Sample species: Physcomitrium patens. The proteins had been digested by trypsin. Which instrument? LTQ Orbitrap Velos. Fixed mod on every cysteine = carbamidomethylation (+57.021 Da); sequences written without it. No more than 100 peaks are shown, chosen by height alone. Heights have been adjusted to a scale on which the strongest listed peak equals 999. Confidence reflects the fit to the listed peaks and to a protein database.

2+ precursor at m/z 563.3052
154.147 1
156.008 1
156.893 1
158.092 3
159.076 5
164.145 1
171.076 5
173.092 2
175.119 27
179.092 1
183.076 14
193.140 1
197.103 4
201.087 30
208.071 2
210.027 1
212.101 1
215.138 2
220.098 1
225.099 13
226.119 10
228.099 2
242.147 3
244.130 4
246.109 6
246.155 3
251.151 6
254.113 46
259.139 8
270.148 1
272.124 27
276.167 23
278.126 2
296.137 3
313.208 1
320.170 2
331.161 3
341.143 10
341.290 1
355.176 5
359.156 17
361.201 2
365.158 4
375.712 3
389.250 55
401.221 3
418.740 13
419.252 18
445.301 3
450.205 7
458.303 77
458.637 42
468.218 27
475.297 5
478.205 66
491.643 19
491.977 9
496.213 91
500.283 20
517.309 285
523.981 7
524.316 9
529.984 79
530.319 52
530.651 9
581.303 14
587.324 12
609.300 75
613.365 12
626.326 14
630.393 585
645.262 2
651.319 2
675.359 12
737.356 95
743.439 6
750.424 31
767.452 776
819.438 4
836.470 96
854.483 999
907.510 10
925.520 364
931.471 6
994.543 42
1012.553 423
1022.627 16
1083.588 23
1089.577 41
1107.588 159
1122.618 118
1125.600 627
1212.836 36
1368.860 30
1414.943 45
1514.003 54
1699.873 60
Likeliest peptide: [Acetyl]-ASASHLQLTR (99%)
PTMs: acetylation on the N-terminus
Elemental formula: C47H80N16O16
Theoretical neutral mass: 1124.5938 Da
Matched intensity: 83%
Bonds covered: 9 of 9
From protein: P-type Cu(+) transporter (LOC112286167, A9T8Q3)
Position in protein: 2-11
Fragment annotation: 175.12 [y(1)], 276.17 [y(2)], 389.25 [y(3)], 517.31 [y(4)], 630.39 [y(5)], 767.45 [y(6)], 854.48 [y(7)], 925.52 [y(8)], 1012.55 [y(9)], 201.09 [b(2)], 272.12 [b(3)], 359.16 [b(4)], 496.21 [b(5)], 609.30 [b(6)], 737.36 [b(7)], 158.09 [y(1)-17], 259.14 [y(2)-17], 500.28 [y(4)-17], 613.37 [y(5)-17], 750.42 [y(6)-17], 836.47 [y(7)-18], 418.74 [y(7)-18^2], 907.51 [y(8)-18], 994.54 [y(9)-18], 183.08 [b(2)-18], 254.11 [b(3)-18], 341.14 [b(4)-18], 478.21 [b(5)-18], 173.09 [a(2)], 244.13 [a(3)], 331.16 [a(4)], 468.22 [a(5)], 581.30 [a(6)], 1125.60 [p], 159.08 [SA internal], 197.10 [SH-28 internal], 215.14 [LT internal], 225.10 [SH internal], 228.10 [SAS-18 internal], 246.11 [SAS internal], 251.15 [HL internal], 278.13 [ASH-18 internal], 296.14 [ASH internal]